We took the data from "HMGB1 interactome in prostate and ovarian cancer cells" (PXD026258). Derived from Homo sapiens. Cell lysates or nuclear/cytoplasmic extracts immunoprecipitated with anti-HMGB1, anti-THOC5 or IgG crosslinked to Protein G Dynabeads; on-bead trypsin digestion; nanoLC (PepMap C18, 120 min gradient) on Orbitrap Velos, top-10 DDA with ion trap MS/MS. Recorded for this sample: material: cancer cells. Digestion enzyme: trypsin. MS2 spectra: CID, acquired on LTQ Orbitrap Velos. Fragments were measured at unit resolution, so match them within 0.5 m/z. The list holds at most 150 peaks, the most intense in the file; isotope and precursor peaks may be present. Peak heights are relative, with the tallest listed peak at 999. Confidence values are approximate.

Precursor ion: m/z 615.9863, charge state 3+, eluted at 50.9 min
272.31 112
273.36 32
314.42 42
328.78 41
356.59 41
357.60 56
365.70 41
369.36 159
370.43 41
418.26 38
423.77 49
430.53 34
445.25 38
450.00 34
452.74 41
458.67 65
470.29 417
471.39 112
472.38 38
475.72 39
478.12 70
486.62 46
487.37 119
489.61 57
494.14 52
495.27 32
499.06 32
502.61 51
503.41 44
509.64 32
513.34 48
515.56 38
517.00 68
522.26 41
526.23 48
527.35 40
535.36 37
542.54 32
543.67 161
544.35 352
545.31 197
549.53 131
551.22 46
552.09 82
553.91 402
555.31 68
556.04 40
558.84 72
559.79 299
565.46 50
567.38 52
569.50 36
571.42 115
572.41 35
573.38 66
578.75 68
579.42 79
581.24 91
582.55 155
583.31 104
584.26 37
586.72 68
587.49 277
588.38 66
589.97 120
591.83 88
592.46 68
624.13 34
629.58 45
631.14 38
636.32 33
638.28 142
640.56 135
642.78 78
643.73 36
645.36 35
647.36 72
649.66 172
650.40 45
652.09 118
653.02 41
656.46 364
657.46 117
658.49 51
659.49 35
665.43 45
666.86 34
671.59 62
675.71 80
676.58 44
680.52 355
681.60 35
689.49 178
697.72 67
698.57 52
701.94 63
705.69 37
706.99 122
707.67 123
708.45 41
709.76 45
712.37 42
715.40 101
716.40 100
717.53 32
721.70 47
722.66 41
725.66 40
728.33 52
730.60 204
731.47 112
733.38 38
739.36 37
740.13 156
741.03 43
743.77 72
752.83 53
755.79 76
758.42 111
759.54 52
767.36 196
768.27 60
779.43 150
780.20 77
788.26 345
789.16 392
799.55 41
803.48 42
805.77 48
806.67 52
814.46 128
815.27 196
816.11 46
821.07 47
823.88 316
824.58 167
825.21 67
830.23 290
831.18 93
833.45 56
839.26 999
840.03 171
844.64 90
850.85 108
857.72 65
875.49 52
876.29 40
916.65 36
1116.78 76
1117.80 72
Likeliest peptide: SLIYKPLDGEWGTNPR 99%
Elemental formula: C84H128N22O25; Mass error: -2.7 ppm; Intensity explained: 19%; Bonds covered: 6 of 15; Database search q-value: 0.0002; Observed mass: 1844.937 Da; Order not fixed by the main ion series: S1-L2, Y4-E10, T13-N14, P15-R16
Peaks accounted for:
470.29: y4-17
680.52: b12(2+)
544.35: y5
788.26: b14(2+)
823.88: y14(2+)
730.60: y6
767.36: y13(2+)
487.37: y4
652.09: b11(2+)
731.47: y6 13C
471.39: y4-17 13C
272.31: y2